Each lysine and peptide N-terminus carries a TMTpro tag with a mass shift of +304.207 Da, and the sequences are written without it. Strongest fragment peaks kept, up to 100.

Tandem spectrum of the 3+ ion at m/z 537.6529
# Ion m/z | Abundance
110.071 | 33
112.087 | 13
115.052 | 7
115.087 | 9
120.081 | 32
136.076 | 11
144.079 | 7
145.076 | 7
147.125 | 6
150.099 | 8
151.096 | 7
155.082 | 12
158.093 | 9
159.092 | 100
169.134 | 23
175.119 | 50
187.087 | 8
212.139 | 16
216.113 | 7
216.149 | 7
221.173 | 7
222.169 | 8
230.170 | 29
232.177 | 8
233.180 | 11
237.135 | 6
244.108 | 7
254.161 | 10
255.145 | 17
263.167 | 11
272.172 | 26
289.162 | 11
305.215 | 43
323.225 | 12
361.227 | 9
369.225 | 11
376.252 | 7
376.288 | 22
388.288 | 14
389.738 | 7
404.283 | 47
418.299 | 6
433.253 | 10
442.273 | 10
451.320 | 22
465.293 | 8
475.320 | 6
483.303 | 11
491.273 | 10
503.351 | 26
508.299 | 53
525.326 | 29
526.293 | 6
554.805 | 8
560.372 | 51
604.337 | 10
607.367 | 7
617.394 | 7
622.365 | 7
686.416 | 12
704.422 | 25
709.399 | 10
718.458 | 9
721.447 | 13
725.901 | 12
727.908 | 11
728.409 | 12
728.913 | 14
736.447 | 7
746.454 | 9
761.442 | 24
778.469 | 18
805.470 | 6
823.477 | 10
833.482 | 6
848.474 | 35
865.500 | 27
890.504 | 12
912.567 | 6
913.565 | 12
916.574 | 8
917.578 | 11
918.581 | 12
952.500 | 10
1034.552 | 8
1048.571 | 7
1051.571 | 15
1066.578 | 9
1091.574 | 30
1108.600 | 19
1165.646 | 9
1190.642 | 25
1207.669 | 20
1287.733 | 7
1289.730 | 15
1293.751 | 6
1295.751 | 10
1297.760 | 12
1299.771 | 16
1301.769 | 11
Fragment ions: 175.119 (y1), 272.172 (y2), 525.326 (y4), 263.167 (y4++), 721.447 (y6), 361.227 (y6++), 778.469 (y7), 389.738 (y7++), 865.500 (y8), 433.253 (y8++), 1051.571 (y9), 526.293 (y9++), 1108.600 (y10), 554.805 (y10++), 1207.669 (y11), 604.337 (y11++), 404.283 (b1), 503.351 (b2), 560.372 (b3), 746.454 (b4), 833.482 (b5), 890.504 (b6), 158.093 (y1-NH3), 254.161 (y2-H2O), 255.145 (y2-NH3), 508.299 (y4-NH3), 607.367 (y5-NH3), 704.422 (y6-NH3), 761.442 (y7-NH3), 848.474 (y8-NH3), 1034.552 (y9-NH3), 1091.574 (y10-NH3), 1190.642 (y11-NH3), 376.288 (a1), 718.458 (a4), 155.082 (GP internal), 216.113 (GW-CO internal), 244.108 (GW internal), 112.087 (R-NH3 immonium), 159.092 (W immonium), 305.215 (tag ion)
Matches: {"VVGWSGPVPRPR": 0.99}
Monoisotopic mass: 1609.9377 Da
Precursor error: -0.5 ppm
Intensity explained: 58%
Bond coverage: 9 of 11
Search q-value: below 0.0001

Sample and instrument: Taxon: Homo sapiens. Sample conditions: strain: LNCaP; material: nuclear lysate. Protein cleavage by trypsin. Fragment spectra were generated by HCD and measured on Orbitrap Exploris 480.